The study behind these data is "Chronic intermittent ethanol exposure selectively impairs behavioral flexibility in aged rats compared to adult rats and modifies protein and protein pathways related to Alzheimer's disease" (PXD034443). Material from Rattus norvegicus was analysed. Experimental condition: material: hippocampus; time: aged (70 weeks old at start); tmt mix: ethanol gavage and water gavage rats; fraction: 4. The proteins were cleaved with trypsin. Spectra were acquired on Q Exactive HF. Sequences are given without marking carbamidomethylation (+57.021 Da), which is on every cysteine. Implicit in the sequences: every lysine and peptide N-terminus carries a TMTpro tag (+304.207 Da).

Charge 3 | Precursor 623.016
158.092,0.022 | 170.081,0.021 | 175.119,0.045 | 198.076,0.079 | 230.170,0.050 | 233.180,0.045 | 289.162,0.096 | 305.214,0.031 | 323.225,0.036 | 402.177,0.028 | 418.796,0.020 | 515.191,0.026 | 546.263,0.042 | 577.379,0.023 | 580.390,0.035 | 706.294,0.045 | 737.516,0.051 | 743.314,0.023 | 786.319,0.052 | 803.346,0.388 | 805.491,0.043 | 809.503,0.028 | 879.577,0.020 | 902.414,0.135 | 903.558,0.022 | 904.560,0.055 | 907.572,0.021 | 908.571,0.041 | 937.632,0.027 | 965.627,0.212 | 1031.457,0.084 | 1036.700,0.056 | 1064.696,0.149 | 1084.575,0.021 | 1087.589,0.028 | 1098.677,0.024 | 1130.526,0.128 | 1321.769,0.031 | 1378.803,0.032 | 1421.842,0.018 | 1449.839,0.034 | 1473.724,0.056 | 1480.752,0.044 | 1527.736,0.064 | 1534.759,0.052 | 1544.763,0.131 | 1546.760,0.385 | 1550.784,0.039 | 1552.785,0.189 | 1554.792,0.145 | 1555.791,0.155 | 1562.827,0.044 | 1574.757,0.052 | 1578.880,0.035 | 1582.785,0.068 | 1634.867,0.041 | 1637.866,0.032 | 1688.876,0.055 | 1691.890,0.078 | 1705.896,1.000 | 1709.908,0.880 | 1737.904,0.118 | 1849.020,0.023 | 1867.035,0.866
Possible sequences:
* KVEVPCGAEGGR | 99%
Formula: C67[13C]14H137N19[15N]4O24S
Theoretical neutral mass: 1866.0279 Da
Share of listed intensity explained: 38%
Bond coverage: 10 of 11
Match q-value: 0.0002
Neutral mass: 1866.026 Da
Order taken from the database: none
Matched peaks: y1 175.119 | y3 289.162 | y6 546.263 | y7 706.294 | y8 803.346 | y8^2 402.177 | y9 902.414 | y10 1031.457 | y11 1130.526 | b1 737.516 | b2^2 418.796 | b3 965.627 | b4 1064.696 | b6 1321.769 | b7 1378.803 | b8 1449.839 | b9 1578.880 | y1-17 158.092 | y8-17 786.319 | a3 937.632 | a4 1036.700 | a8 1421.842 | p 1867.035 | int(PCGAE) 515.191 | tag ion 305.214